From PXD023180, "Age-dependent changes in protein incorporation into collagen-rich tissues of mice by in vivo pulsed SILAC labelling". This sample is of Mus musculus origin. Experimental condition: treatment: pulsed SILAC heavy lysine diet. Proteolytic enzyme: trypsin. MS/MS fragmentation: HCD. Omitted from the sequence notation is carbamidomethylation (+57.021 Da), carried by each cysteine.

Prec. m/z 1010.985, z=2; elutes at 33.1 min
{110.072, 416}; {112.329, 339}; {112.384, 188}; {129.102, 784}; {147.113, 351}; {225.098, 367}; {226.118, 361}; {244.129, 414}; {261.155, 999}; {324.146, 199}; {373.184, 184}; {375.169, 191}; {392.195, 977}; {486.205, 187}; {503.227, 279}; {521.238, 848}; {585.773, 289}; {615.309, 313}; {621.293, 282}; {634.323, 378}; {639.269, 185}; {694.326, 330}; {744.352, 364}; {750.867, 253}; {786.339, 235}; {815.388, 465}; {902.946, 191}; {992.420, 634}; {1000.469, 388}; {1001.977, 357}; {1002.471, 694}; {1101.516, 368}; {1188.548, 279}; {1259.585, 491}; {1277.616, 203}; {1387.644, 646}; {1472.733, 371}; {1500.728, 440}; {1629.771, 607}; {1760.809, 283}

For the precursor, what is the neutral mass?
First m/z − 1.00728, then × 2: 2019.955 Da.

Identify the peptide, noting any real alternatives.
- SERLEEAGGATSAQIEMNK (0.99)

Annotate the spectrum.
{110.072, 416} unknown; {112.329, 339} unknown; {112.384, 188} unknown; {129.102, 784} y1-H2O; {147.113, 351} y1; {225.098, 367} unknown; {226.118, 361} unknown; {244.129, 414} y2-NH3; {261.155, 999} y2; {324.146, 199} unknown; {373.184, 184} b3; {375.169, 191} y3-NH3; {392.195, 977} y3; {486.205, 187} unknown; {503.227, 279} y4-H2O; {521.238, 848} y4; {585.773, 289} b12-H2O²⁺; {615.309, 313} b5; {621.293, 282} b13-H2O²⁺; {634.323, 378} y5; {639.269, 185} unknown; {694.326, 330} b14²⁺; {744.352, 364} b6; {750.867, 253} b15²⁺; {786.339, 235} unknown; {815.388, 465} b7; {902.946, 191} y17²⁺; {992.420, 634} unknown; {1000.469, 388} b10; {1001.977, 357} p-H2O²⁺; {1002.471, 694} p-NH3²⁺; {1101.516, 368} b11; {1188.548, 279} b12; {1259.585, 491} b13; {1277.616, 203} y13; {1387.644, 646} b14; {1472.733, 371} a15; {1500.728, 440} b15; {1629.771, 607} b16; {1760.809, 283} b17